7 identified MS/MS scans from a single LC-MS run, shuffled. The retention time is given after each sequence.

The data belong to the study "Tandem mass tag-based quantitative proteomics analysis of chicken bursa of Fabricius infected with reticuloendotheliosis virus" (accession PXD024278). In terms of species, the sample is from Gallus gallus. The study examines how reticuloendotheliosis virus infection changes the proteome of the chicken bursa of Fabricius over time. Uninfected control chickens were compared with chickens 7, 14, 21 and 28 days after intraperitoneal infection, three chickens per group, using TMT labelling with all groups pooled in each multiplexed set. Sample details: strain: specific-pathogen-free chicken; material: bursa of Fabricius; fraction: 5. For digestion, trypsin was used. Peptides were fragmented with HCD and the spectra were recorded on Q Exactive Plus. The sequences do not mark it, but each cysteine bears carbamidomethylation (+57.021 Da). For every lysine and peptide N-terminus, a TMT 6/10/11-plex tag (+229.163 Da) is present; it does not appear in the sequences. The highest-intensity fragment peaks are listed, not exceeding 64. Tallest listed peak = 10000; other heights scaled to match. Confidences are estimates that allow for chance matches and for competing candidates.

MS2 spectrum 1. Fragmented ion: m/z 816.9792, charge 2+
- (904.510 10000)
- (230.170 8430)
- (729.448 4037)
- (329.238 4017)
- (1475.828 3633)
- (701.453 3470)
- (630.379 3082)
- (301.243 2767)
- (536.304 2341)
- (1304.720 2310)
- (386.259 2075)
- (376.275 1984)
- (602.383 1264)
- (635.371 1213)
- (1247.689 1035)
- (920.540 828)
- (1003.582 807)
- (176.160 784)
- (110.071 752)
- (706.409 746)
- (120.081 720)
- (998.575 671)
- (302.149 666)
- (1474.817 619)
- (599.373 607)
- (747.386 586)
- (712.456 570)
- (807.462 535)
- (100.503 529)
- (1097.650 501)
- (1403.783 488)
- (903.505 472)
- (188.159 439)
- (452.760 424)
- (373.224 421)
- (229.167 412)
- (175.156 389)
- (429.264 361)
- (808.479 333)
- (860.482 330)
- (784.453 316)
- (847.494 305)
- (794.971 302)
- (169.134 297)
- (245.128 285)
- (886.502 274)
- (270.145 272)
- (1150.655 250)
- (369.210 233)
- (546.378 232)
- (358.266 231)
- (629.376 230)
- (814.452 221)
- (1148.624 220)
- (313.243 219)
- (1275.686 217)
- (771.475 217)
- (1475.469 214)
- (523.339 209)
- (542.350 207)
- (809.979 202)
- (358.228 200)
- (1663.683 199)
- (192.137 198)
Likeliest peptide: VGPFVPTAVCK
Match confidence: 99%
Other contenders: none in contention
Fragment annotation: 376.275 y1, 536.304 y2, 635.371 y3, 706.409 y4, 807.462 y5, 904.510 y6, 452.760 y6++, 1003.582 y7, 1150.655 y8, 1247.689 y9, 1304.720 y10, 329.238 b1, 386.259 b2, 630.379 b4, 729.448 b5, 998.575 b8, 1097.650 b9, 886.502 y6-H2O, 301.243 a1, 358.266 a2, 602.383 a4, 701.453 a5, 245.128 int. PF, 270.145 int. PTA, 302.149 int. GPF, 369.210 int. VPTA, 120.081 F immonium, 230.170 cleaved tag
Recorded at 27.5 min

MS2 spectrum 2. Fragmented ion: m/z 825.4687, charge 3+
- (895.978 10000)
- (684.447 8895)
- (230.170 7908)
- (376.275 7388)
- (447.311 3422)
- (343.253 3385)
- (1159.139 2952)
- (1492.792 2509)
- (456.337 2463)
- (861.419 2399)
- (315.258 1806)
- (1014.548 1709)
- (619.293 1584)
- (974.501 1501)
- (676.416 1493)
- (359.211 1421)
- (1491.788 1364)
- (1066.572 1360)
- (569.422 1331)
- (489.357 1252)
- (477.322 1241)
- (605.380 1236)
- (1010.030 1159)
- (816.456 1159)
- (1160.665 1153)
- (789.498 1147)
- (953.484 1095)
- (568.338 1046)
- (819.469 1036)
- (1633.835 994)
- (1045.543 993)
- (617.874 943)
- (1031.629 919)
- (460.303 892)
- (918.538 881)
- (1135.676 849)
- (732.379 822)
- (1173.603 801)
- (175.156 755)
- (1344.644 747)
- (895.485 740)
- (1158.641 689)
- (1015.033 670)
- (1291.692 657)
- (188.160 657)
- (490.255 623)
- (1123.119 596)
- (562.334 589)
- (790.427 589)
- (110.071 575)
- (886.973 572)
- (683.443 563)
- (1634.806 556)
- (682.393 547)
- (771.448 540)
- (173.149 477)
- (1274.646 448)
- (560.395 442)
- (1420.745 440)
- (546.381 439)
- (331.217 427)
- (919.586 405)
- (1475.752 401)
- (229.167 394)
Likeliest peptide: ILLDPNSEEVSEKDAK
Match confidence: 99%
Other contenders: none in contention
Fragment annotation: 376.275 y1, 447.311 y2, 562.334 y3, 919.586 y4, 460.303 y4++, 1135.676 y6, 568.338 y6++, 617.874 y7++, 682.393 y8++, 790.427 y10++, 895.978 y12++, 953.484 y13++, 1010.030 y14++, 1066.572 y15++, 343.253 b1, 456.337 b2, 569.422 b3, 684.447 b4, 1014.548 b14++, 886.973 y12-H2O++, 315.258 a1, 819.469 p-H2O+++, 230.170 cleaved tag
Recorded at 24.8 min

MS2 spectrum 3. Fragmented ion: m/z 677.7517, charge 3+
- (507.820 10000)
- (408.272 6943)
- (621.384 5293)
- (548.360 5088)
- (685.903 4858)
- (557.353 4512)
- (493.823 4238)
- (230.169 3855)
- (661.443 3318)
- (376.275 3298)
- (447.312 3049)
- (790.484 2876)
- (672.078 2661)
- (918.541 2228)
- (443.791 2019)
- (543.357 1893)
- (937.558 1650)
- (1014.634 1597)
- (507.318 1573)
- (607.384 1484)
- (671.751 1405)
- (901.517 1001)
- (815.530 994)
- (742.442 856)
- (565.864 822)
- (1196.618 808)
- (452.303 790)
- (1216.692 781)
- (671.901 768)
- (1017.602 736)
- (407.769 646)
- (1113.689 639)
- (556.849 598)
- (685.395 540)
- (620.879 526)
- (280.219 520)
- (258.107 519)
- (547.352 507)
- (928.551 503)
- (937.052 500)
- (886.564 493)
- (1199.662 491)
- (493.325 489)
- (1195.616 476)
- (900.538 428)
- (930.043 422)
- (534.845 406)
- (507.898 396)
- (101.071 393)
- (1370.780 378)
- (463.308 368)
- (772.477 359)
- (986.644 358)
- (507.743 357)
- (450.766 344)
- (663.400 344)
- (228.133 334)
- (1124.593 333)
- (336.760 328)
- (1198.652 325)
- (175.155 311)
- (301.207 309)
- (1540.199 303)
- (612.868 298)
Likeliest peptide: KLDAQVQELTAK
Match confidence: 99%
Other contenders: none in contention
Fragment annotation: 376.275 y1, 447.312 y2, 548.360 y3, 661.443 y4, 790.484 y5, 918.541 y6, 1017.602 y7, 1216.692 y9, 815.530 b3, 408.272 b3++, 886.564 b4, 443.791 b4++, 1014.634 b5, 507.820 b5++, 1113.689 b6, 557.353 b6++, 621.384 b7++, 1370.780 b8, 685.903 b8++, 742.442 b9++, 772.477 y5-H2O, 900.538 y6-H2O, 901.517 y6-NH3, 450.766 y6-H2O++, 1199.662 y9-NH3, 612.868 b7-NH3++, 671.751 p-H2O+++, 672.078 p-NH3+++, 228.133 int. QV, 258.107 int. QE, 101.071 Q immonium, 230.169 cleaved tag
Recorded at 22.2 min

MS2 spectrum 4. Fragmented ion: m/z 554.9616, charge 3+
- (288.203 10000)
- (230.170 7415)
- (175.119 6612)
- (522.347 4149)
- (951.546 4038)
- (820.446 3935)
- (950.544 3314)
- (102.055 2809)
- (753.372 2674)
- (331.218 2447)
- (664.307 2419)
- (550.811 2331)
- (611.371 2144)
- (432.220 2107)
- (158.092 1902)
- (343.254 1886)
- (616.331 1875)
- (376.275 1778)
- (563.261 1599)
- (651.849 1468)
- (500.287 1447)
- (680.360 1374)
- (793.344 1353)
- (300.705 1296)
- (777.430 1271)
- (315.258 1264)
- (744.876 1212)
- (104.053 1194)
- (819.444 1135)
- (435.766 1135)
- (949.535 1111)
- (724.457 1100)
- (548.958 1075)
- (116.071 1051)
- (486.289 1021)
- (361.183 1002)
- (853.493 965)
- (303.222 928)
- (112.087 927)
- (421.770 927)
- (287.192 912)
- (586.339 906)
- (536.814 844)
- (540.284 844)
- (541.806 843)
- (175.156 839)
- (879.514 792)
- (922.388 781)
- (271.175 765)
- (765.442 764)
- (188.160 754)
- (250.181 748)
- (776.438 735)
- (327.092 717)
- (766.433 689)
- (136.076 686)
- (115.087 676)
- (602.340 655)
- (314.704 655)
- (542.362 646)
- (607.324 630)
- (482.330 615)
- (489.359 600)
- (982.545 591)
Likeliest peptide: IRELEETMAGER
Match confidence: 99%
Other contenders: none in contention
Fragment annotation: 175.119 y1, 361.183 y3, 432.220 y4, 563.261 y5, 664.307 y6, 793.344 y7, 922.388 y8, 343.254 b1, 250.181 b2++, 314.704 b3++, 435.766 b5++, 500.287 b6++, 550.811 b7++, 616.331 b8++, 651.849 b9++, 680.360 b10++, 744.876 b11++, 158.092 y1-NH3, 482.330 b2-NH3, 611.371 b3-NH3, 724.457 b4-NH3, 853.493 b5-NH3, 982.545 b6-NH3, 541.806 b7-H2O++, 607.324 b8-H2O++, 315.258 a1, 548.958 p-H2O+++, 102.055 E immonium, 104.053 M immonium, 112.087 R-NH3 immonium, 230.170 cleaved tag
Recorded at 20.8 min

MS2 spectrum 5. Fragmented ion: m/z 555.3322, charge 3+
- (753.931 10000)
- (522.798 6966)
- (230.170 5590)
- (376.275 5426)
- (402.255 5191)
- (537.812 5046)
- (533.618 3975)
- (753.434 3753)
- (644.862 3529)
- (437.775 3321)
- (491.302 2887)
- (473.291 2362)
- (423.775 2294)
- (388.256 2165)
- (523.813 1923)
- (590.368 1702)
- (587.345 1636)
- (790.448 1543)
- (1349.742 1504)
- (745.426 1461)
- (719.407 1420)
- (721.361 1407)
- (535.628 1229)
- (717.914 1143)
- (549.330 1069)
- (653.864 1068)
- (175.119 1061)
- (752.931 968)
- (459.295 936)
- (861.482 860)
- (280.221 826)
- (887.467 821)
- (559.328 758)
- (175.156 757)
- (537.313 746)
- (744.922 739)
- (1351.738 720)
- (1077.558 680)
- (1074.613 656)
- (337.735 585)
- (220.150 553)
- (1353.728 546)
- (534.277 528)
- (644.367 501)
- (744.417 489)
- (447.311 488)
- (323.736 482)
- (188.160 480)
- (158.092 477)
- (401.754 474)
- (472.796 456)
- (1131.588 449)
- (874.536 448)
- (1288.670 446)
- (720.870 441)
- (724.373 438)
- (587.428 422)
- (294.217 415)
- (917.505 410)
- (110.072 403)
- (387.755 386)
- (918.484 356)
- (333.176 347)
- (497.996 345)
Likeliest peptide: KSEAAEVDK
Match confidence: 99%
Other contenders: none in contention
Fragment annotation: 376.275 y1, 491.302 y2, 590.368 y3, 719.407 y4, 790.448 y5, 861.482 y6, 1077.558 y8, 587.428 b1, 294.217 b1++, 337.735 b2++, 402.255 b3++, 874.536 b4, 437.775 b4++, 473.291 b5++, 1074.613 b6, 537.812 b6++, 587.345 b7++, 644.862 b8++, 549.330 p-H2O+++, 230.170 cleaved tag
Recorded at 12.2 min

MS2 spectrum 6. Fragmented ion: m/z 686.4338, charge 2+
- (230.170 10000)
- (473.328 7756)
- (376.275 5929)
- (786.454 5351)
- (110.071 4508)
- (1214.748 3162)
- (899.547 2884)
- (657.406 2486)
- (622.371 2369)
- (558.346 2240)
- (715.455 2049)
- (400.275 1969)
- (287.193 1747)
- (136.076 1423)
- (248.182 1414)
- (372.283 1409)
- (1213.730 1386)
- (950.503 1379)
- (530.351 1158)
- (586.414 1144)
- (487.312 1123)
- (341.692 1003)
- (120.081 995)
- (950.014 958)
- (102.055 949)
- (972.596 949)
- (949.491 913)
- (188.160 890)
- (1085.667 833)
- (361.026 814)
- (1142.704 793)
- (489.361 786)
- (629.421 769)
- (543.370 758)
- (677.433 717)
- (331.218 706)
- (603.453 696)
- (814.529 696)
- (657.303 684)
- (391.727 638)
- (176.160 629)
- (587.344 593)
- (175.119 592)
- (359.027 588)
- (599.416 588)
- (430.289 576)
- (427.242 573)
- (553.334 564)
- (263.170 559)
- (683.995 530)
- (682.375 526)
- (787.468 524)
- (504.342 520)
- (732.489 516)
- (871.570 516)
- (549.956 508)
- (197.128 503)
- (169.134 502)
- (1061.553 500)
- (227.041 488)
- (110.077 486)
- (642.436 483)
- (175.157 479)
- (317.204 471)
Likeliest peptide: GLSAVELPK
Match confidence: 99%
Other contenders: none in contention
Fragment annotation: 376.275 y1, 473.328 y2, 586.414 y3, 715.455 y4, 814.529 y5, 972.596 y7, 1085.667 y8, 287.193 b1, 400.275 b2, 487.312 b3, 558.346 b4, 657.406 b5, 786.454 b6, 899.547 b7, 372.283 a2, 530.351 a4, 629.421 a5, 677.433 p-H2O++, 102.055 E immonium, 230.170 cleaved tag
Recorded at 25.6 min

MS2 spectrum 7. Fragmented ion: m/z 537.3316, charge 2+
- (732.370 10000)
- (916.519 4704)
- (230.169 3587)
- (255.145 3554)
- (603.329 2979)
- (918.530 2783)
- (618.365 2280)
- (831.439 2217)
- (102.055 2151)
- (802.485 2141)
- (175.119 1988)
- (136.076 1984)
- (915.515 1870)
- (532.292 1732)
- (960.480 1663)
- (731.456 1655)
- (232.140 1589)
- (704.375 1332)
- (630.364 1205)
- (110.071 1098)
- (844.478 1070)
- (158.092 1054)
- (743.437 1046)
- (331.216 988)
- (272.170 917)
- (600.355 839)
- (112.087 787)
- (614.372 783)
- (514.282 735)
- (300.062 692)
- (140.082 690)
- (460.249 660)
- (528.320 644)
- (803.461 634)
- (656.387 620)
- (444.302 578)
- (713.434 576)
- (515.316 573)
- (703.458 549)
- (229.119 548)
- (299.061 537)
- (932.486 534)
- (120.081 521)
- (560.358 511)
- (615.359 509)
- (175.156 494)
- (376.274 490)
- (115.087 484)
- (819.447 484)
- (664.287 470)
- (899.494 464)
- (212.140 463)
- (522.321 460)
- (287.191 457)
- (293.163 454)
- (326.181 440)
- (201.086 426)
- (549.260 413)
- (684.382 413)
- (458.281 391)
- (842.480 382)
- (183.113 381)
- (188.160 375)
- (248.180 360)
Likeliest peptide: TISSLAPR
Match confidence: 99%
Other contenders: none in contention
Fragment annotation: 175.119 y1, 272.170 y2, 630.364 y6, 743.437 y7, 331.216 b1, 444.302 b2, 618.365 b4, 731.456 b5, 802.485 b6, 158.092 y1-NH3, 255.145 y2-NH3, 326.181 y3-NH3, 600.355 b4-H2O, 713.434 b5-H2O, 703.458 a5, 528.320 p-H2O++, 112.087 R-NH3 immonium, 230.169 cleaved tag
Recorded at 17.3 min